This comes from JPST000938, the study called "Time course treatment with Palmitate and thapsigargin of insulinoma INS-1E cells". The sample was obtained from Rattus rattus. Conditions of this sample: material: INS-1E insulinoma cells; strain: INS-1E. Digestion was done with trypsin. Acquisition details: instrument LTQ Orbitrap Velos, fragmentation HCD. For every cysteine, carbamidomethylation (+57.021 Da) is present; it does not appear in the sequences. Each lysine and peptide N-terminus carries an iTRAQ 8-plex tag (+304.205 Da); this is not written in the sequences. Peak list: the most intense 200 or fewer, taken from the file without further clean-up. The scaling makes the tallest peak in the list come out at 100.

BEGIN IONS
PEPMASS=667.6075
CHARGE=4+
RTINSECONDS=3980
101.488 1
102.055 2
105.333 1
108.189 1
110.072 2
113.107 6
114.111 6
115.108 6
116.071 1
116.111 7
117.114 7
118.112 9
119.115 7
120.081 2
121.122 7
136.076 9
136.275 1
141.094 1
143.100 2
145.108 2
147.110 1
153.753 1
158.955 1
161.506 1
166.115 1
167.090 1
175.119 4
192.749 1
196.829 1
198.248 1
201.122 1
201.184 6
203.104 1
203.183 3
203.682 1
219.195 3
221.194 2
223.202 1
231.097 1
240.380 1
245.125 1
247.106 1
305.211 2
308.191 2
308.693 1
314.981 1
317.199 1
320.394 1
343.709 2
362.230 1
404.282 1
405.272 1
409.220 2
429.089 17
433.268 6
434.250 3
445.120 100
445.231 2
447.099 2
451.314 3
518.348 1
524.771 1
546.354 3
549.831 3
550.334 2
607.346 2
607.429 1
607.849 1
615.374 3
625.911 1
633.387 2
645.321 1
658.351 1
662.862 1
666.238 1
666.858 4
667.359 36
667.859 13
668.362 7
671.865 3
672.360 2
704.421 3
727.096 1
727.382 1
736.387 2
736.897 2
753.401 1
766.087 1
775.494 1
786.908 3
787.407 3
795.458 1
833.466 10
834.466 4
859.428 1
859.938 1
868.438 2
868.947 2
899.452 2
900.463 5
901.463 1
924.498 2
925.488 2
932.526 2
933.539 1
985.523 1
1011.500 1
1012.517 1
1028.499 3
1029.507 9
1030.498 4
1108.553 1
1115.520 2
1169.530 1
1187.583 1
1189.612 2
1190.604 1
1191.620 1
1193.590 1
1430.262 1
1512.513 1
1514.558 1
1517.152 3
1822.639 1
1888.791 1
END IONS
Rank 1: GAISAEVYTEEDAASYVRK
Match confidence: secure
PTMs: only the fixed ones
Elemental formula: C103[13C]14H187N29[15N]2O39
Theoretical neutral mass: 2666.4013 Da
Matched intensity: 31%
Source protein: cAMP-dependent protein kinase type I-alpha regulatory subunit (Prkar1a, P09456)
Precursor neutral mass: 2666.401 Da
Stretches of unproven order: A13-R18
Peak labels: y1 (451.314); y7(2+) (549.831); y8(2+) (607.346); y9(2+) (671.865); y10(2+) (736.387); y11(2+) (786.908); y12(2+) (868.438); b1 (362.230); b2 (433.268); b3 (546.354); b4 (633.387); b5 (704.421); b6 (833.466); b7 (932.526); y9-H2O(2+) (662.862); y10-H2O(2+) (727.382); y12-H2O(2+) (859.428); b4-H2O (615.374); a2 (405.272); immonium E (102.055); immonium Y (136.076); tag ion (305.211); reporter ion (113.107); reporter ion (114.111); reporter ion (115.108); reporter ion (116.111); reporter ion (117.114); reporter ion (118.112); reporter ion (119.115); reporter ion (121.122); y7(2+)+i (550.334); y8(2+)+i (607.849); y9(2+)+i (672.360); y10(2+)+i (736.897); y11(2+)+i (787.407); b6+i (834.466); y12-H2O(2+)+i (859.938); y12(2+)+i (868.947); b7+i (933.539)